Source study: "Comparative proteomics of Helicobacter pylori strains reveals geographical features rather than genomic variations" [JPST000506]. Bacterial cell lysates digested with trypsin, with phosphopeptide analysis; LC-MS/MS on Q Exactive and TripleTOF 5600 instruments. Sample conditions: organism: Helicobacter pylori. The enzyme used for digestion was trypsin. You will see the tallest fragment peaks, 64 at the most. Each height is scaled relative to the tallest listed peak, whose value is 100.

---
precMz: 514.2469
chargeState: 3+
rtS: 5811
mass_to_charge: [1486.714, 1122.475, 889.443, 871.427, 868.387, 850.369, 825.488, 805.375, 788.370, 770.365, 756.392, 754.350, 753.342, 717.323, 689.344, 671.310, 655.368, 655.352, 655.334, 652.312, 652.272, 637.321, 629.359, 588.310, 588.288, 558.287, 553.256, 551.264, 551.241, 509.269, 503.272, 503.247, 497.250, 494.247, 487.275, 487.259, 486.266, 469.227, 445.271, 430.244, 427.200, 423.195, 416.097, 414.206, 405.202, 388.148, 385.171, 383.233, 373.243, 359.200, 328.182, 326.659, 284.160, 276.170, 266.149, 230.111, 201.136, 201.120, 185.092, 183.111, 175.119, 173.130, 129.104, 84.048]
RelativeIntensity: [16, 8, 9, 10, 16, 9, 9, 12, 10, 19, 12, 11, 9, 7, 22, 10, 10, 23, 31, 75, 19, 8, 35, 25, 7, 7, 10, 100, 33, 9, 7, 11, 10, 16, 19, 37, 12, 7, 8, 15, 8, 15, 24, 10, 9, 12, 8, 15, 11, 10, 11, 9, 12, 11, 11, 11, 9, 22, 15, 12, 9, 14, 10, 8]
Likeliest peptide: VTTVGSQDTTGAM(+15.99)TR 0.99
Modifications: oxidation on M13; Formula: C60H105N19O26S; Bond coverage: 9 of 14; Source protein: Aconitate hydratase B (acnB, P56418); Location: 399-413; Protein's organism: Helicobacter pylori
Assigned peaks: a2 173.13, y1 175.12, b2-H2O 183.11, b2 201.12, y2 276.17, b3-H2O 284.16, y6^2 326.66, b4-H2O 383.23, int(GSQD) 388.15, y3 423.20, y4-CH4SO 430.24, y4 494.25, y5 551.26, y6-CH4SO 588.31, y6 652.31, b7-H2O 655.33, y7 753.34, b8-H2O 770.37, b8 788.37, y8-H2O 850.37, y8 868.39, b9-H2O 871.43, b9 889.44, y11-H2O 1122.48